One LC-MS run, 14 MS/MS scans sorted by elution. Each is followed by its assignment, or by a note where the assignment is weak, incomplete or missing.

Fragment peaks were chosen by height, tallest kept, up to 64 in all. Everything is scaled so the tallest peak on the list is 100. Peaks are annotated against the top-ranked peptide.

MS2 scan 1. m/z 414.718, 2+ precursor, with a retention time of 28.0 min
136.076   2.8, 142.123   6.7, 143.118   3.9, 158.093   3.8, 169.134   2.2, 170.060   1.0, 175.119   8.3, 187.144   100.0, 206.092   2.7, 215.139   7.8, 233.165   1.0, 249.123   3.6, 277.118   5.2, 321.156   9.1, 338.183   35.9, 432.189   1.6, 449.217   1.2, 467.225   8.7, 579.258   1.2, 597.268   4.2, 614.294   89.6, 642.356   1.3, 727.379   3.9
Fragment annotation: a2 (187.14), b2 (215.14), b4-H2O (449.22), b4 (467.23), y5-NH3 (597.27), y5 (614.29), y6 (727.38)
Best match: TIHDNTK
Est. probability: 75%
Precursor neutral mass: 827.421 Da

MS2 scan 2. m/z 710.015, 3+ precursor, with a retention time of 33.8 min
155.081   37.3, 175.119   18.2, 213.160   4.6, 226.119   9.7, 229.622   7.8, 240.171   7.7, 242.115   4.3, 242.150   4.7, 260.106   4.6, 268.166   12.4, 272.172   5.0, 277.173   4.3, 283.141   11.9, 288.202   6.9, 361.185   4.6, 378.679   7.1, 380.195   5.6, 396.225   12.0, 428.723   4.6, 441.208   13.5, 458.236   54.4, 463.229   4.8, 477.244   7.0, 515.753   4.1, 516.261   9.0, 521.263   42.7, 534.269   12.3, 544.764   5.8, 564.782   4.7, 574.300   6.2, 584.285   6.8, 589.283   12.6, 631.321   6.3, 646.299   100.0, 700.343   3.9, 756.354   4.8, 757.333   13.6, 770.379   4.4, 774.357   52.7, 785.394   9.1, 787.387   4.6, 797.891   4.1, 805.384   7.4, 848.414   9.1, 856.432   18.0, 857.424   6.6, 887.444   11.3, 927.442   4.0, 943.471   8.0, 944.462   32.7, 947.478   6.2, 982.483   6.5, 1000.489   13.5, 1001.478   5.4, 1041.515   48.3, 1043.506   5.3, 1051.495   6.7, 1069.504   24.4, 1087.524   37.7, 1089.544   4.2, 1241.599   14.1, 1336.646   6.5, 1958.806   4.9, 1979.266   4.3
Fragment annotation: b2 (155.08), y1 (175.12), b3 (226.12), y4^2 (229.62), int GSP (242.12), int LQ (242.15), int PGL (268.17), b4 (283.14), y3 (361.19), y7-H2O^2 (378.68), b5 (380.20), int PGLQ (396.23), y4-NH3 (441.21), y4 (458.24), b6 (477.24), b7-H2O (516.26), y10^2 (521.26), b7 (534.27), y11^2 (564.78), y12-H2O^2 (584.29), y5 (589.28), b8 (631.32), y6 (646.30), y7-H2O (756.35), y7-NH3 (757.33), y7 (774.36), b10 (785.39), y17^2 (797.89), b11 (856.43), y8 (887.44), y9-NH3 (927.44), b12 (943.47), y9 (944.46), b13-H2O (982.48), b13 (1000.49), y10 (1041.52), b14-H2O (1069.50), b14 (1087.52), b16 (1241.60)
Best match: GPAGPPGPPGASGSPGLQGMPGER
Est. probability: 98%
Elemental formula: C90H142N28O30S; Cleavages seen: 20 of 23; Precursor neutral mass: 2127.023 Da

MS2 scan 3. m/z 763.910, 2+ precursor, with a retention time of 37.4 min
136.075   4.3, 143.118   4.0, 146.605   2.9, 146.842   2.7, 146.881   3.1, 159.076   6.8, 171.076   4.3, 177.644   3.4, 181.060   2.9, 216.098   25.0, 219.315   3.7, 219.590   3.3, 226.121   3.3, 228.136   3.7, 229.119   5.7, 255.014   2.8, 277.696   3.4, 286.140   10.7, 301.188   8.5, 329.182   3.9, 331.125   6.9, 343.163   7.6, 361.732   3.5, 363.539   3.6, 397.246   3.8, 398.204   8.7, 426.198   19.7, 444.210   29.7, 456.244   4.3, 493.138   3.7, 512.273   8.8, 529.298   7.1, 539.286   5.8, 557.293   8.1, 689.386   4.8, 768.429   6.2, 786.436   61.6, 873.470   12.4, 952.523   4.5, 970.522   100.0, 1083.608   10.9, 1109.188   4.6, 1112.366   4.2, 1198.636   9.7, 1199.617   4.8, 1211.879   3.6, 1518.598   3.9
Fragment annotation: b2 (159.08), b3 (216.10), int GGL (228.14), int LD (229.12), int GLD (286.14), a4 (301.19), b4 (329.18), int GGLD (343.16), b5-H2O (426.20), b5 (444.21), a6 (529.30), b6-H2O (539.29), b6 (557.29), y7 (689.39), y8-H2O (768.43), y8 (786.44), y9 (873.47), y10 (970.52), y11 (1083.61), y12 (1198.64)
Best match: TGGLDLPSPPSGTSLK
Est. probability: 99%
Elemental formula: C66H111N17O24; Cleavages seen: 8 of 15; Precursor neutral mass: 1525.805 Da

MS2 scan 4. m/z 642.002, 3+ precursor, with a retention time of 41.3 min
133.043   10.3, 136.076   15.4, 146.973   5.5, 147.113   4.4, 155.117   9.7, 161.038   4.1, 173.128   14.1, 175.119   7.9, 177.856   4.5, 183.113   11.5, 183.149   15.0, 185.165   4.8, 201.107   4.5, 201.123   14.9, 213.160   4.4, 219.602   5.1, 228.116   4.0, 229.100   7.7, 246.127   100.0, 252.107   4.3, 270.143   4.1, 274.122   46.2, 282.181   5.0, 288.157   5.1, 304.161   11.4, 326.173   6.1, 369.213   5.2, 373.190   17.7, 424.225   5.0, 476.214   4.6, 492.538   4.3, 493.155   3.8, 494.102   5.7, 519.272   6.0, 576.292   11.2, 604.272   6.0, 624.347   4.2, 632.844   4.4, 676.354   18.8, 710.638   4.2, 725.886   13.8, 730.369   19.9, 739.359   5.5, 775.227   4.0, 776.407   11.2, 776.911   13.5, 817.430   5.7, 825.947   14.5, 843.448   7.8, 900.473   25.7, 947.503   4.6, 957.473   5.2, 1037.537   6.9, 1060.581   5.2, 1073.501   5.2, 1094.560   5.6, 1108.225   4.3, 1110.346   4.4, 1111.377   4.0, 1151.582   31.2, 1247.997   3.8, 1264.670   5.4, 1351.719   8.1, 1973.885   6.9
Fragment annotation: a1 (133.04), int VT-CO (173.13), y1 (175.12), int VT-H2O (183.11), int LV-CO (185.17), int VT (201.12), int LV (213.16), a2 (246.13), b2 (274.12), int TVS (288.16), b3 (373.19), y10^2 (519.27), y12^2 (576.29), y13^2 (632.84), y14^2 (676.35), y15^2 (725.89), y7 (730.37), y16^2 (776.41), y16^2 M+1 (776.91), y17-NH3^2 (817.43), y17^2 (825.95), y8 (843.45), y9 (900.47), y10 (1037.54), y11 (1094.56), y12 (1151.58), y13 (1264.67)
Best match: C[+57.0215]LVTVSIGGHGLGAC[+57.0215]LGPR
Est. probability: 99%
Elemental formula: C81H138N26O24S2; Cleavages seen: 12 of 18; Precursor neutral mass: 1922.984 Da

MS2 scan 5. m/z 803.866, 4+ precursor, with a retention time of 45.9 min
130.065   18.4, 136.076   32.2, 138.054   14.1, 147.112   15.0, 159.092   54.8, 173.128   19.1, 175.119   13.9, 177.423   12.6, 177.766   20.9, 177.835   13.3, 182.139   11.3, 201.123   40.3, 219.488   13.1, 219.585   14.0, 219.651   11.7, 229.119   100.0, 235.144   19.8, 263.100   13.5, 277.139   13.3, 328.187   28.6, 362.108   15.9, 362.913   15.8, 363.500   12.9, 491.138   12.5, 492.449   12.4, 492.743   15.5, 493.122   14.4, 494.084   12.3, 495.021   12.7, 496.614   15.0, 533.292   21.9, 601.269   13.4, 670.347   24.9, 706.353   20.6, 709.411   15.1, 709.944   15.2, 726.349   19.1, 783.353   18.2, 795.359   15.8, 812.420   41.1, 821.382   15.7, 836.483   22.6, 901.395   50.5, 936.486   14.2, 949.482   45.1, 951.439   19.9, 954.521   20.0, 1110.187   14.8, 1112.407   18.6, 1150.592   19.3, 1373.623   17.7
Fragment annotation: immonium Y (136.08), immonium W (159.09), y1 (175.12), a2 (201.12), b2 (229.12), b3 (328.19), y4 (533.29), y15^3 (601.27), y5 (670.35), y12^2 (706.35), b6 (783.35), y7 (812.42), y14^2 (821.38), y15^2 (901.40), y8 (949.48)
Best match: VEVYYEGQWGTVC[+57.0215]DDDFSIHAAHVVC[+57.0215]R
Est. probability: 90%
Elemental formula: C141H202N38O45S2; Cleavages seen: 11 of 26; Precursor neutral mass: 3211.435 Da

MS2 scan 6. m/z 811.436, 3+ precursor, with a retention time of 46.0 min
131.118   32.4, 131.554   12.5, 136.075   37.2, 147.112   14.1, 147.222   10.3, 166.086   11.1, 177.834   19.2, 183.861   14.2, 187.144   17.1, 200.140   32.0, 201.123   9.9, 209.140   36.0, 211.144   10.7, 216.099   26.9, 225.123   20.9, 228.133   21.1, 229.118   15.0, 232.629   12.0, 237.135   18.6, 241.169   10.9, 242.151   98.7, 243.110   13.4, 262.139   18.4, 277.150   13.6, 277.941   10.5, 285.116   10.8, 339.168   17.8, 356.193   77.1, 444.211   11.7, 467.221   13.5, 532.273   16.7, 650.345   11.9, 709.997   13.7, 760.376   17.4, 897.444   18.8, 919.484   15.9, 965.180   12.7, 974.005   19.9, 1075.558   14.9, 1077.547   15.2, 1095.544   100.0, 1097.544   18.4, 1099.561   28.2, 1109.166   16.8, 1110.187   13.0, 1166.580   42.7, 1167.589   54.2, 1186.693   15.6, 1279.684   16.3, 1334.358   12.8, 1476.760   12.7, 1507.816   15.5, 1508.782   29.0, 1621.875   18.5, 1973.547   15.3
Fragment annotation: y1 (147.11), int NL-CO (200.14), int ID-CO (201.12), int QS (216.10), b2-NH3 (225.12), int NL (228.13), int ID (229.12), b2 (242.15), int QN (243.11), y2 (262.14), b3-NH3 (339.17), b3 (356.19), int SQID (444.21), y5 (532.27), y8 (897.44), y10 (1095.54), y11 (1166.58), y11 M+1 (1167.59)
Best match: IQNLQSQIDLLAPTHLDNGVDK
Est. probability: 90%
Elemental formula: C105H174N30O36; Cleavages seen: 8 of 21; Precursor neutral mass: 2431.286 Da

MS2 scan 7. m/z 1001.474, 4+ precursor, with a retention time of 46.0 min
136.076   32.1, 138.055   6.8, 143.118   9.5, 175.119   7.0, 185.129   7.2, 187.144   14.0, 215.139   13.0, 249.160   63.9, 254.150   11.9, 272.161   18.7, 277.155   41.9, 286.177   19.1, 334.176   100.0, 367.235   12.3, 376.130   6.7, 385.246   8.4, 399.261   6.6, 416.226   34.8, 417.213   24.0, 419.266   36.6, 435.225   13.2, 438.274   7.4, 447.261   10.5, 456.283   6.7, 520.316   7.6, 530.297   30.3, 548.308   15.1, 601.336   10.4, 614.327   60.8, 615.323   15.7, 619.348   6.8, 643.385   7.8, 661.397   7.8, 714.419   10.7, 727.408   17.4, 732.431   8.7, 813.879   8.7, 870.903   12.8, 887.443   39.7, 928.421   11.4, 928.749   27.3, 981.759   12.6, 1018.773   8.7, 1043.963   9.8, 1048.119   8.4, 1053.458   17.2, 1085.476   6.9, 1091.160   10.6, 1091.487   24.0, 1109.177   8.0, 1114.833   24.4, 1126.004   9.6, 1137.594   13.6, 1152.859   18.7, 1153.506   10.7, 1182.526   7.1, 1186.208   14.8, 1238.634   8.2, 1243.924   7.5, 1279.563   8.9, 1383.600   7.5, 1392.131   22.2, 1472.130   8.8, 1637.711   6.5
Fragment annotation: immonium Y (136.08), y1 (175.12), int IA (185.13), int IT-CO (187.14), int IT (215.14), a2 (249.16), int GIT-H2O (254.15), int GIT (272.16), b2 (277.16), int TIA (286.18), b3 (334.18), int SQC[+57.0215] (376.13), int GITI (385.25), int ITIA (399.26), y4 (416.23), a4 (419.27), y8-H2O^2 (435.23), b4 (447.26), a5 (520.32), b5-H2O (530.30), b5 (548.31), y6 (614.33), b6-H2O (643.39), b6 (661.40), b7-H2O (714.42), y7 (727.41), b7 (732.43), y15^2 (813.88), y16^2 (870.90), y8 (887.44), y25^3 (928.42), y25^3 M+1 (928.75), y26^3 (981.76), y19^2 (1043.96), y28^3 (1053.46), y29^3 (1091.16), y29^3 M+1 (1091.49), y30^3 (1114.83), y10 (1137.59), y21^2 (1182.53), y32^3 (1186.21), y11 (1238.63), y23^2 (1279.56), y25-NH3^2 (1383.60), y25^2 (1392.13), y26^2 (1472.13)
Best match: LYGITIALSQC[+57.0215]PQGHNYC[+57.0215]SVNNGGC[+57.0215]THLC[+57.0215]LPTPGSR
Est. probability: 99%
Elemental formula: C168H264N52O54S4; Cleavages seen: 21 of 35; Precursor neutral mass: 4001.867 Da

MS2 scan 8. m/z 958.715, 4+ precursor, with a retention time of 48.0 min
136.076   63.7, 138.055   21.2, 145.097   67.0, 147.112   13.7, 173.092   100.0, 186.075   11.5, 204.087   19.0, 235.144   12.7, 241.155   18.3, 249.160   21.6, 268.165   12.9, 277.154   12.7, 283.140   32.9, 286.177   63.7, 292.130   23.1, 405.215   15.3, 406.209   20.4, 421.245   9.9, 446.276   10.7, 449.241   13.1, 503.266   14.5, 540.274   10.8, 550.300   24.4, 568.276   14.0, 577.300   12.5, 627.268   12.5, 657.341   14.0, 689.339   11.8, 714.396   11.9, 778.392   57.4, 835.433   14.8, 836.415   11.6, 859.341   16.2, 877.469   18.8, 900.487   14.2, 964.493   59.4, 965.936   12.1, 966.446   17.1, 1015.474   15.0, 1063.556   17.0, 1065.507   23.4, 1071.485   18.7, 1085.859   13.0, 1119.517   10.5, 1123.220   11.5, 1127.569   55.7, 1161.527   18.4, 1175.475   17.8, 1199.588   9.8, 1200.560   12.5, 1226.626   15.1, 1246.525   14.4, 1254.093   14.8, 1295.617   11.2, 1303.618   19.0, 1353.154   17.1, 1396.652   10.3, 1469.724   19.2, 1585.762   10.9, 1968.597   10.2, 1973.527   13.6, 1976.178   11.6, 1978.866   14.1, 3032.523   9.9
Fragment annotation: immonium Y (136.08), a2 (145.10), y1 (147.11), b2 (173.09), int IY-CO (249.16), b3-H2O (268.17), int IY (277.15), b3 (286.18), int YQ (292.13), int IYQ (405.22), a4 (421.25), y3 (446.28), b4 (449.24), b5 (577.30), int PQTHPQ (689.34), y6-CH4SO (714.40), y6 (778.39), y7 (877.47), y8 (964.49), b18-H2O^2 (1015.47), y9-CH4SO (1063.56), b19-NH3^2 (1065.51), y29^3 (1085.86), y9 (1127.57), y10 (1226.63), b23^2 (1254.09), b24^2 (1303.62), b25^2 (1353.15), y25^2 (1396.65), y13 (1469.72)
Best match: TAIYQPQTHPQPAPYGHC[+57.0215]VTDSGVVYSVGM[+15.9949]QWLK
Est. probability: 90%
Elemental formula: C172H255N45O51S2; Cleavages seen: 14 of 33; Precursor neutral mass: 3830.831 Da

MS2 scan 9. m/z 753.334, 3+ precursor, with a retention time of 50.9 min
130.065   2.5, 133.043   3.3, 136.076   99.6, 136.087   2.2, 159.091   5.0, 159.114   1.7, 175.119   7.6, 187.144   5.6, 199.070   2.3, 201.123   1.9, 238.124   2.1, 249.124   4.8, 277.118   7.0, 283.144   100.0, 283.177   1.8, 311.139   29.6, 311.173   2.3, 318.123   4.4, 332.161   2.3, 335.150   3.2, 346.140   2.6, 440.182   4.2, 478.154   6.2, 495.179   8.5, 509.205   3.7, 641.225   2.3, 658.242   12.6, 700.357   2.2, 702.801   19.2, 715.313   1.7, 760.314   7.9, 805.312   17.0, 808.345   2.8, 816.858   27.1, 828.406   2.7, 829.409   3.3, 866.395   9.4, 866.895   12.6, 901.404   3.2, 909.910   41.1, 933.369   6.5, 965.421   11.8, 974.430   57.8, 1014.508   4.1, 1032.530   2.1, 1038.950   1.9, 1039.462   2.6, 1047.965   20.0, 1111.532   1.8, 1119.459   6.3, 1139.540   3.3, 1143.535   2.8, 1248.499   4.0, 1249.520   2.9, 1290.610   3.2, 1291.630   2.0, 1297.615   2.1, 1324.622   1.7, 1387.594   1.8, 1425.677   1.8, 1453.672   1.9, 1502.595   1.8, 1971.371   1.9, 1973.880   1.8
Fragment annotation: immonium C(cam) (133.04), immonium Y (136.08), immonium W (159.09), y1 (175.12), int FE-CO (249.12), int FE (277.12), a2 (283.14), b2 (311.14), y2-NH3 (318.12), y2 (335.15), b3 (440.18), y3-NH3 (478.15), y3 (495.18), b4-H2O (509.21), y4-NH3 (641.23), y4 (658.24), y9^2 (702.80), y10^2 (760.31), y5 (805.31), y11-NH3^2 (808.35), y11^2 (816.86), y12^2 (866.40), y12^2 M+1 (866.90), y13^2 (909.91), y6 (933.37), y14-H2O^2 (965.42), y14^2 (974.43), y15-H2O^2 (1038.95), y15^2 (1047.97), y7 (1119.46), b9 (1139.54), y8 (1248.50), a11 (1425.68), b11 (1453.67), y10-NH3 (1502.60)
Best match: YFESVLDREWQFYC[+57.0215]C[+57.0215]R
Est. probability: 99%
Elemental formula: C102H140N26O29S2; Cleavages seen: 15 of 15; Precursor neutral mass: 2256.980 Da

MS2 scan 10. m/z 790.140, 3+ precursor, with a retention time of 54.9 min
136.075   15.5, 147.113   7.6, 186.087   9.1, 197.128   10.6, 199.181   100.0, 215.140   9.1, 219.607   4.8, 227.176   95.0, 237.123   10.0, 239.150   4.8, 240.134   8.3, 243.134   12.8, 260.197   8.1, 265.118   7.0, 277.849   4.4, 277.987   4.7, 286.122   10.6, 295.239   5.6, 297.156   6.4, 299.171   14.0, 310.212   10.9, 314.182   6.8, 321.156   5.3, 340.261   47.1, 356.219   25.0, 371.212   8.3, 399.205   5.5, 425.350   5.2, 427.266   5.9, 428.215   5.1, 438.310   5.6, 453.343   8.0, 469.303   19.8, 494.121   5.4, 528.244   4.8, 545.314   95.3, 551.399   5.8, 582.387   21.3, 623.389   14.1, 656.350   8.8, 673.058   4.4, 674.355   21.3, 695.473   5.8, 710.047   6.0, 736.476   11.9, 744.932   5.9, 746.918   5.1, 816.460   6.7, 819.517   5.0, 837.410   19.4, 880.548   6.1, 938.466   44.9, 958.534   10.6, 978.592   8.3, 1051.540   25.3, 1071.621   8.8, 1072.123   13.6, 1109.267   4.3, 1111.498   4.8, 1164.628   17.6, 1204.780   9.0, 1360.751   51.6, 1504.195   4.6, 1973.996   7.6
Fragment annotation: immonium Y (136.08), y1 (147.11), int GQ (186.09), int PV (197.13), a2 (199.18), int LT (215.14), b2 (227.18), int TY-CO (237.12), int LE (243.13), y2 (260.20), int TY (265.12), int PGM (286.12), int IGQ (299.17), int PVI (310.21), int GQK (314.18), b3 (340.26), int LLE (356.22), int PGMI (399.21), a4 (425.35), int IGQK (427.27), int EIGQ (428.22), int KPVI (438.31), b4 (453.34), int ILLE (469.30), y5 (545.31), b5 (582.39), y6-H2O (656.35), y6 (674.36), b6 (695.47), y13^2 (744.93), y7 (837.41), b8 (880.55), y8 (938.47), y17^2 (958.53), y9 (1051.54), y19^2 (1071.62), y19^2 M+1 (1072.12), y10 (1164.63), b11 (1204.78), y12 (1360.75)
Best match: LILLEIGQKPVILTYEPGMIK
Est. probability: 99%
Elemental formula: C112H190N24O29S; Cleavages seen: 15 of 20; Precursor neutral mass: 2367.398 Da

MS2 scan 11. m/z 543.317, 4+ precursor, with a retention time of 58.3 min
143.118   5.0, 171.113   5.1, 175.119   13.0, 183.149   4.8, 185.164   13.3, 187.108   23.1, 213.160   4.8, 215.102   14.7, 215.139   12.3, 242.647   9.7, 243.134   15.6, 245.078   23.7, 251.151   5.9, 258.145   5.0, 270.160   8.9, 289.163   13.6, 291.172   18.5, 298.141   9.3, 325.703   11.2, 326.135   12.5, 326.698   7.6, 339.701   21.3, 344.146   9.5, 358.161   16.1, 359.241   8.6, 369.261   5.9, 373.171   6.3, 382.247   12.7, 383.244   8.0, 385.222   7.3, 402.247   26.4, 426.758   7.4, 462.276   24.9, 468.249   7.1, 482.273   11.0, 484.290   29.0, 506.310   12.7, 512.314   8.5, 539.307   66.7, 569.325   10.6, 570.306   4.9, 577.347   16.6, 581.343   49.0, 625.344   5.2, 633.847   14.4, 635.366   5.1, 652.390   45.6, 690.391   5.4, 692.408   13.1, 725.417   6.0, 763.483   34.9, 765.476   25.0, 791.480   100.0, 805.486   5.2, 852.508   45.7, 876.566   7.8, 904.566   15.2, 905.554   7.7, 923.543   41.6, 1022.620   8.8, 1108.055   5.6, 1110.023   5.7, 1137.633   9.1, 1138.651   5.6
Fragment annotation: int VA-CO (143.12), int VA (171.11), y1 (175.12), a2 (185.16), int DV-CO (187.11), b2 (213.16), int DV (215.10), int LE-CO (215.14), b4^2 (242.65), int LE (243.13), int ED (245.08), int LH (251.15), int VAS (258.15), y4^2 (270.16), y2 (289.16), b5^2 (291.17), int EDV-H2O (326.14), y5^2 (326.70), b6^2 (339.70), int EDV (344.15), int LED (358.16), b3 (369.26), int DVAS (373.17), y6^2 (383.24), y3-NH3 (385.22), y3 (402.25), y7^2 (426.76), y8^2 (462.28), int LRDP (482.27), b4 (484.29), y4 (539.31), y10^2 (569.33), b5 (581.34), y11^2 (633.85), y5-NH3 (635.37), y5 (652.39), y12^2 (690.39), a7 (763.48), y6 (765.48), b7 (791.48), y7 (852.51), a8 (876.57), b8 (904.57), y8 (923.54), y9 (1022.62), y10 (1137.63)
Best match: VLRDPPLLEDVASLLHLNR
Est. probability: 99%
Elemental formula: C97H164N28O28; Cleavages seen: 17 of 18; Precursor neutral mass: 2169.239 Da

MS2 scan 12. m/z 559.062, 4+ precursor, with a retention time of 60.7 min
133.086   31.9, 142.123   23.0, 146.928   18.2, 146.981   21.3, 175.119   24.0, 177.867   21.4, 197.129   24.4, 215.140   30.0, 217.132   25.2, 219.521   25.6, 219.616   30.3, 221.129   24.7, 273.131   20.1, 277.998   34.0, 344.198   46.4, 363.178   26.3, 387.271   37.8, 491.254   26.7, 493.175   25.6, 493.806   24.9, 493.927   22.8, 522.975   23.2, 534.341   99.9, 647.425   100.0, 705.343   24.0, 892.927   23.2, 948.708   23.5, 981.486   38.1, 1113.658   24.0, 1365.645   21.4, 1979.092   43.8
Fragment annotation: y1 (175.12), b2-H2O (197.13), b2 (215.14), b3-H2O (344.20), y3 (387.27), y4 (534.34), y5 (647.43)
Best match: LTFPLDYHLNQPFLFVLR
Est. probability: 65%
Not ruled out: LTFPLDYHLNQPFIFVLR (25%)
Mass alone cannot separate the I and L versions.
Precursor neutral mass: 2232.219 Da

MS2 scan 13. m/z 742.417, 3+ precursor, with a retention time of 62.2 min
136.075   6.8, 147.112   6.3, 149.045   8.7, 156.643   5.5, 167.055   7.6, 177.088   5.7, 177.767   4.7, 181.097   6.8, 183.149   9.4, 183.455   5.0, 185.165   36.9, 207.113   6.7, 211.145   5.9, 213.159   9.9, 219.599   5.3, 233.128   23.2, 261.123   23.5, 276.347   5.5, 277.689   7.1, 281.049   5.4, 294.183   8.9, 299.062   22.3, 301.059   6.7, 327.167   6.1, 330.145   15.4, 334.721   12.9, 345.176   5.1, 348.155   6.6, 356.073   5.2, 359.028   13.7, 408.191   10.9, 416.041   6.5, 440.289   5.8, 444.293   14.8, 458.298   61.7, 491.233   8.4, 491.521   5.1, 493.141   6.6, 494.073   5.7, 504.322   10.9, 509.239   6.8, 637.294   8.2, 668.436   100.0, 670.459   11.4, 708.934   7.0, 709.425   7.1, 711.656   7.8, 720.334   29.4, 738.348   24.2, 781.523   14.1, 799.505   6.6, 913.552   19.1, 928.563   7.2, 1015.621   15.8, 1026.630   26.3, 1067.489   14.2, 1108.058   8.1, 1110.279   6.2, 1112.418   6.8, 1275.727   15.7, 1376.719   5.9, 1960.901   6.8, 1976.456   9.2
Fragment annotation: immonium Y (136.08), y1 (147.11), a2 (185.17), b2 (213.16), int QTP (327.17), int PYS-H2O (330.15), y6^2 (334.72), int PYS (348.16), int PYF (408.19), y4-H2O (440.29), y4 (458.30), int PYFT (509.24), y6 (668.44), int PYFTQT (738.35), y7 (781.52), y9 (1015.62), y11 (1275.73)
Best match: VIPYFTQTPYSFLPLPTIK
Est. probability: 90%
Elemental formula: C111H165N21O27; Cleavages seen: 7 of 18; Precursor neutral mass: 2224.229 Da

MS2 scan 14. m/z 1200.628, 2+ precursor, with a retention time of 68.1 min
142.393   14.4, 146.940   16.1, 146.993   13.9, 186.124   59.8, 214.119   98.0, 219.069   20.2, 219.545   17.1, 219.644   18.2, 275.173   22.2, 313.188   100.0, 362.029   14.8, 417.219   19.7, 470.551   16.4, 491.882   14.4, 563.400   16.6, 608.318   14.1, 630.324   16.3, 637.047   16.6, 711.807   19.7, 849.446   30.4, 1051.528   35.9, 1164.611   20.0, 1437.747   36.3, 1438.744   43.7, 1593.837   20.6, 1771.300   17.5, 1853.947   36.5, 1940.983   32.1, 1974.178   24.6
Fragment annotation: a2 (186.12), b2 (214.12), y3 (275.17), b3 (313.19), y8 (849.45), y10 (1051.53), y11 (1164.61), y14 (1437.75), y14 M+1 (1438.74), y16 (1593.84), y18 (1853.95), y19 (1940.98)
Best match: NVVFSPYGVSSVLAMLQMTTAGK
Est. probability: 99%
Elemental formula: C107H174N26O32S2; Cleavages seen: 10 of 22; Precursor neutral mass: 2399.241 Da

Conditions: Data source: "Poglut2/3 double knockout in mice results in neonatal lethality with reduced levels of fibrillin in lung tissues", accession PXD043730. The sample was sourced from Mus musculus. Proteolytic enzyme: trypsin. MS/MS on Q Exactive, fragmentation by HCD.